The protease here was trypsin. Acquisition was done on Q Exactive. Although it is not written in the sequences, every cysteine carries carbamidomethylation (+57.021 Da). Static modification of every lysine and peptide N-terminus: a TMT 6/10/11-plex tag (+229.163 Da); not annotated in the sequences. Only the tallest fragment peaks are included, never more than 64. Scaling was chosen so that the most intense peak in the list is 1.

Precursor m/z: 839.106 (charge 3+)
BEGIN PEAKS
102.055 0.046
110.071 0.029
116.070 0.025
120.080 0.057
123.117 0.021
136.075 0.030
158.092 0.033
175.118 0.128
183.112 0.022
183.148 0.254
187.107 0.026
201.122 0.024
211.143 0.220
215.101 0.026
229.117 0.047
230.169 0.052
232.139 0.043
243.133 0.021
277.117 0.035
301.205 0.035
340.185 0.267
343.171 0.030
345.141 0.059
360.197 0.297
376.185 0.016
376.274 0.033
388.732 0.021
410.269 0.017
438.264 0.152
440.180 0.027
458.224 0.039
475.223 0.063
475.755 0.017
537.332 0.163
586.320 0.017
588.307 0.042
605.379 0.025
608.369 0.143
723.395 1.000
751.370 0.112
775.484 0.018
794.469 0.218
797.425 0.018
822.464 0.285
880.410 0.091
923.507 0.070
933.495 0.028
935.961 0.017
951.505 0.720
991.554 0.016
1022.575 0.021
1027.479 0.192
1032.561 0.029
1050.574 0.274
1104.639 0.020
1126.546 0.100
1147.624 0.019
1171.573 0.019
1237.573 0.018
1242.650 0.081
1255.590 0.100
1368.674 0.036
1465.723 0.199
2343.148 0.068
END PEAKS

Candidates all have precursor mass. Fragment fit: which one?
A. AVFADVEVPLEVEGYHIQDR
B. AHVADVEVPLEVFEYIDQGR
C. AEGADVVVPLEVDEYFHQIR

Pick B, AHVADVEVPLEVFEYIDQGR.

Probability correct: 0.99
Matched peaks: 102.055 [imm. E]; 110.071 [imm. H]; 120.080 [imm. F]; 136.075 [imm. Y]; 158.092 [y1-NH3]; 175.118 [y1]; 183.148 [int(PL-CO)]; 187.107 [int(DV-CO)]; 201.122 [int(VE-CO)]; 211.143 [int(PL)]; 215.101 [int(DV)]; 229.117 [int(VE)]; 230.169 [whole tag]; 232.139 [y2]; 243.133 [int(LE)]; 277.117 [int(FE)]; 301.205 [b1]; 340.185 [int(PLE)]; 343.171 [y3-NH3]; 360.197 [y3]; 376.185 [y6++]; 410.269 [a2]; 438.264 [b2]; 440.180 [int(FEY)]; 475.223 [y4]; 537.332 [b3]; 586.320 [int(PLEVF)]; 588.307 [y5]; 608.369 [b4]; 723.395 [b5]; 751.370 [y6]; 794.469 [a6]; 822.464 [b6]; 880.410 [y7]; 923.507 [a7]; 933.495 [b7-H2O]; 951.505 [b7]; 1022.575 [a8]; 1027.479 [y8]; 1032.561 [b8-H2O]; 1050.574 [b8]; 1126.546 [y9]; 1147.624 [b9]; 1237.573 [y10-H2O]; 1255.590 [y10]; 1368.674 [y11]; 1465.723 [y12]